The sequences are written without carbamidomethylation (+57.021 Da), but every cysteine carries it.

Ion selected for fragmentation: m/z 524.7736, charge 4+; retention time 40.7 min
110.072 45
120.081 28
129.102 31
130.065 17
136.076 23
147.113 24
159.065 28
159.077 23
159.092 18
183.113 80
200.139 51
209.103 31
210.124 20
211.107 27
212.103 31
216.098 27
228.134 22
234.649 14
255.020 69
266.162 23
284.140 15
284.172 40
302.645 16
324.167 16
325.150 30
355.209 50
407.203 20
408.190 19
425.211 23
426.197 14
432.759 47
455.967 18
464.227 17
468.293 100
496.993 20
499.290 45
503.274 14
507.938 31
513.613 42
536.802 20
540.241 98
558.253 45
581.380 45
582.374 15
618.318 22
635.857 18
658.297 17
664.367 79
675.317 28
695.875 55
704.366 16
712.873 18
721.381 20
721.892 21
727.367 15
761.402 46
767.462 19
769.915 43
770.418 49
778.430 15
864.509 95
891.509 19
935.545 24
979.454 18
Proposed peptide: QVNTDPNGPTHAPWLLAHK - 99%
PTMs: none | Molecular formula: C94H142N28O27 | Calculated monoisotopic mass: 2095.0599 Da | Precursor mass error: +2.6 ppm | Intensity explained: 66% | Bonds covered: 13 of 18 | Protein's organism: Homo sapiens | Precursor neutral mass: 2095.065 Da
Peak labels: 110.072 is imm. H; 129.102 is y1-H2O; 147.113 is y1; 159.092 is imm. W; 200.139 is a2; 209.103 is internal HA; 210.124 is b2-H2O; 211.107 is b2-NH3; 212.103 is internal PN; 216.098 is internal NT; 228.134 is b2; 234.649 is y4^2; 266.162 is y2-H2O; 284.140 is internal PW; 284.172 is y2; 324.167 is b3-H2O; 325.150 is b3-NH3; 355.209 is y3; 407.203 is internal PTHA; 425.211 is b4-H2O; 426.197 is b4-NH3; 432.759 is y7^2; 468.293 is y4; 513.613 is y14^3; 536.802 is y9^2; 540.241 is b5-H2O; 558.253 is b5; 581.380 is y5; 635.857 is y11^2; 664.367 is y12^2; 712.873 is y13-NH3^2; 761.402 is y14-NH3^2; 767.462 is y6; 769.915 is y14^2; 770.418 is y14^2 iso1; 864.509 is y7; 935.545 is y8

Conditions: Sample from Homo sapiens. Fragmentation used: HCD.